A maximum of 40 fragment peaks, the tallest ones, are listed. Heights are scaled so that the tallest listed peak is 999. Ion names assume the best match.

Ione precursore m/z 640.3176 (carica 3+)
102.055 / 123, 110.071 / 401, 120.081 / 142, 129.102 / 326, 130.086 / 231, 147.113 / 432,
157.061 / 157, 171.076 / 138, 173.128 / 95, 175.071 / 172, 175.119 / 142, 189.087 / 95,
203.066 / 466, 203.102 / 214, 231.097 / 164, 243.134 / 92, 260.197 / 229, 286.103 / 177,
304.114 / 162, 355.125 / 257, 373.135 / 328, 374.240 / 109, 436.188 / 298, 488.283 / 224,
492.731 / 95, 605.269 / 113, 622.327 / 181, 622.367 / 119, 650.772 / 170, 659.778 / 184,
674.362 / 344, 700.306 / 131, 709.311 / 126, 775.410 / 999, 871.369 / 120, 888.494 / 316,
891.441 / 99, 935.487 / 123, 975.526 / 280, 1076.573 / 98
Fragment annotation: 147.113: y1 +K, 260.197: y2 +L, 935.487: y8, 891.441: y14^2, 871.369: b6, 436.188: b6^2, 492.731: b7^2 +L, 659.778: b10^2 +SC(+57.02)S, 709.311: b11^2 +V, 129.102: y1-H2O, 130.086: y1-NH3, 650.772: b10-H2O^2, 700.306: b11-H2O^2, 102.055: Imm-E, 110.071: Imm-H, 120.081: Imm-F
Ranked matches: {"HFRDEE(+57.02)LSC(+57.02)SVLELK": "30%", "HFRDE(+57.02)ELSC(+57.02)SVLELK": "30%", "H(+57.02)FRDEELSC(+57.02)SVLELK": "5%"}
Localization is not certain.

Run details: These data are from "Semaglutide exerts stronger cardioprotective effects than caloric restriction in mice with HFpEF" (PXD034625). Organism: Mus musculus. Sample conditions: material: blood plasma. Proteins were subjected to digestion with trypsin. The peptide ions were fragmented by HCD.